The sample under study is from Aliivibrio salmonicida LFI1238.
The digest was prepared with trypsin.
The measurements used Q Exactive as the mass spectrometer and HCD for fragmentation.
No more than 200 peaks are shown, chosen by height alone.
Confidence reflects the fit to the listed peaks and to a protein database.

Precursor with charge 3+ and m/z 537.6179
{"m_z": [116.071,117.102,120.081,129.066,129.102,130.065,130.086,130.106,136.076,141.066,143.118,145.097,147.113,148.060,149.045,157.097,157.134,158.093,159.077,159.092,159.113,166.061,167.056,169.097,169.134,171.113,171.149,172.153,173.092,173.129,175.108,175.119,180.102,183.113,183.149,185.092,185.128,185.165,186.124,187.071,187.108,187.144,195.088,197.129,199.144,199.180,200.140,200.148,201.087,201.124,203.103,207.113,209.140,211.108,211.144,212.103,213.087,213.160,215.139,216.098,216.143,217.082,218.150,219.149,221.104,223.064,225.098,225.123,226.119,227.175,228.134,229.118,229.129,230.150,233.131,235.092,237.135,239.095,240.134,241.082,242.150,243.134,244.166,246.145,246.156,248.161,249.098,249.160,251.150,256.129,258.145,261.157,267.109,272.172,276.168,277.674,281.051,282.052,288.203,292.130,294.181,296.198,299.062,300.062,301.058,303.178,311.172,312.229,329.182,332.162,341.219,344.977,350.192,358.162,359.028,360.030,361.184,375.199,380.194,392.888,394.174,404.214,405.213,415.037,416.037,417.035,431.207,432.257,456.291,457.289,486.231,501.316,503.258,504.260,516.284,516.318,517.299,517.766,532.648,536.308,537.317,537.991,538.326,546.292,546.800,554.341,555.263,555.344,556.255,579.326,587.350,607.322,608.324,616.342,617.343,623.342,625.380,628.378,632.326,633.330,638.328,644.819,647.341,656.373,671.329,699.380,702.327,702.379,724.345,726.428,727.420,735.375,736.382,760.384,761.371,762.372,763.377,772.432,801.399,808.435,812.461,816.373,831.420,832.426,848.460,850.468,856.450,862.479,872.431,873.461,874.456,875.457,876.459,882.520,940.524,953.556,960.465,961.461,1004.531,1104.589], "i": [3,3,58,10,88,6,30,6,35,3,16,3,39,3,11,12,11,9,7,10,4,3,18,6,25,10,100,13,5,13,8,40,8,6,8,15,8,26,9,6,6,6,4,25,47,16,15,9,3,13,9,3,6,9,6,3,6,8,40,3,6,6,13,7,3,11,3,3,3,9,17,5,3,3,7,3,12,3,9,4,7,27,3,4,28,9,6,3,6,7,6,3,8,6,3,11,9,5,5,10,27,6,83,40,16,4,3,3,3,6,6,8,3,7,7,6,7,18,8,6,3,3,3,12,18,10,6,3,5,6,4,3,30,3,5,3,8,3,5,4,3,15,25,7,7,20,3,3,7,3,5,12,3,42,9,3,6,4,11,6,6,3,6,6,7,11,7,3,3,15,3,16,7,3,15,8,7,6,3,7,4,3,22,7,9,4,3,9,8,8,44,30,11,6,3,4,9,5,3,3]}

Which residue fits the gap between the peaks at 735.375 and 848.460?
The spacing of 113.085 matches leucine or isoleucine (L/I), whose residue mass is 113.084.

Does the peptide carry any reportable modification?
Yes, specifically oxidation on M9.

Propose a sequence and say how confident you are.
GALEHVQLM[Oxidation]IQEAR [0.99]

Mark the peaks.
b2 (129.066), y1-17 (158.093), y1 (175.119), y2-17 (229.129), b3 (242.150), y2 (246.156), y3 (375.199), y4-17 (486.231), y4 (503.258), y4 isotope (504.260), precursor-64^3 (516.284), a6 (579.326), b6 (607.322), b6 isotope (608.324), y5 (616.342), y5 isotope (617.343), y6-64 (699.380), b7 (735.375), b7 isotope (736.382), y7-64 (812.461), b8 (848.460), y8-64 (940.524)